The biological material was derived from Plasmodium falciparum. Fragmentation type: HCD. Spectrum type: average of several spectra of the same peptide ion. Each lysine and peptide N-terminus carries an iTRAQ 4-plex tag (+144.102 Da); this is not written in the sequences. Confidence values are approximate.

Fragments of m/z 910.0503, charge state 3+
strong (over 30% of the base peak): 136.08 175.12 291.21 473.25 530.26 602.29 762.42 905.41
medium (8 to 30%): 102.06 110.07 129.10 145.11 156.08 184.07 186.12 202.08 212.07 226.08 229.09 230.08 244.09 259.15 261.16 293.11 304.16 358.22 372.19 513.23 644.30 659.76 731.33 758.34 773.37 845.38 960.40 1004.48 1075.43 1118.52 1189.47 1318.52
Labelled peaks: 175.12 y1+ +R; 304.16 y2+ +E; 530.26 y4+ +PE; 644.30 y5+ +N; 758.34 y6+ +N; 905.41 y7+ +F; 1004.48 y8+ +V; 1118.52 y9+ +N; 259.15 b1+ +N; 358.22 b2+ +V; 473.25 b3+ +D; 602.29 b4+ +E; 731.33 b5+ +E; 845.38 b6+ +N; 960.40 b7+ +D; 1075.43 b8+ +D; 1189.47 b9+ +N; 1318.52 b10+ +E; 513.23 y4-NH3+; 202.08 internal ND-CO; 226.08 internal EN-H2O; 229.09 internal NN; 230.08 internal ND; 244.09 internal EN; 293.11 internal EY; 102.06 imm E; 136.08 imm Y; 145.11 cleaved tag
Putative peptide: NVDEENDDNEYENVFNNPEER [firm, 99%]
PTMs: only the fixed ones | Theoretical neutral mass: 2727.1290 Da | Intensity explained: 76% | Cleavages seen: 18 of 20